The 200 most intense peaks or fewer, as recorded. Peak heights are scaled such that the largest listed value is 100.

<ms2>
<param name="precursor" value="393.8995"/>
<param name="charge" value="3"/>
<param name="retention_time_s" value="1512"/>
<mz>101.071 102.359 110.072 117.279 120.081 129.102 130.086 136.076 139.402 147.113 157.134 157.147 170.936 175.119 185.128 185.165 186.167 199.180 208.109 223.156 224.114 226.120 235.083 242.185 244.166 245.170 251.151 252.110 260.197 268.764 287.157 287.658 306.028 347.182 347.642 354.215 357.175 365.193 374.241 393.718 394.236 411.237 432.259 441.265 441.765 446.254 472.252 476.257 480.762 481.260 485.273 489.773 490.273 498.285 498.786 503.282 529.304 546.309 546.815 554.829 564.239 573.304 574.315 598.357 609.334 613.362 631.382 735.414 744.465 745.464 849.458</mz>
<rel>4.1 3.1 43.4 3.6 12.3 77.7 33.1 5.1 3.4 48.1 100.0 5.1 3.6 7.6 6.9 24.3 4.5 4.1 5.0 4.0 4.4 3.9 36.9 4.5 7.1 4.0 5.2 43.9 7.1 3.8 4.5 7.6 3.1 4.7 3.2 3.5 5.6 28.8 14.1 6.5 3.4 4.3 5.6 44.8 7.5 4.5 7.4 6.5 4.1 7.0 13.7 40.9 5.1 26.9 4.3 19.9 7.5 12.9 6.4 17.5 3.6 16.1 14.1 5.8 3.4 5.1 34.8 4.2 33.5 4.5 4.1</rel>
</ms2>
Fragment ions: 147.11 [y(1)], 260.20 [y(2)], 374.24 [y(3)], 503.28 [y(4)], 631.38 [y(5)], 744.47 [y(6)], 441.27 [y(7)++], 498.29 [y(8)++], 554.83 [y(9)++], 185.13 [b(2)], 129.10 [y(1)-H2O], 130.09 [y(1)-NH3], 242.19 [y(2)-H2O], 485.27 [y(4)-H2O], 613.36 [y(5)-H2O], 432.26 [y(7)-H2O++], 489.77 [y(8)-NH3++], 546.31 [y(9)-NH3++], 157.13 [a(2)], 223.16 [HL-CO internal], 224.11 [NH-CO internal], 251.15 [HL internal], 252.11 [NH internal], 357.18 [ENL internal], 365.19 [LNH internal], 110.07 [Imm-H], 441.77 [y(7)++ isotope], 490.27 [y(8)-NH3++ isotope], 498.79 [y(8)++ isotope], 546.82 [y(9)-NH3++ isotope], 745.46 [y(6) isotope]
Best match: ALNHLKENLK
How sure: confident
Elemental formula: C52H90N16O15 | Theoretical neutral mass: 1178.6772 Da | Matched intensity: 72% | Bond coverage: 9 of 9 | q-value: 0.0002 | Source protein: Dual specificity mitogen-activated protein kinase kinase 4 (MAP2K4, P45985) | Location: 215-224 | Measured neutral mass: 1178.677 Da | Residues the ladder does not order: none

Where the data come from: The biological material was derived from Homo sapiens. Sample details: run type: fraction series; material: kidney cortex biopsy, pooled; fraction: gel slice 15. Protein cleavage by trypsin. The peptides were measured on Q Exactive HF.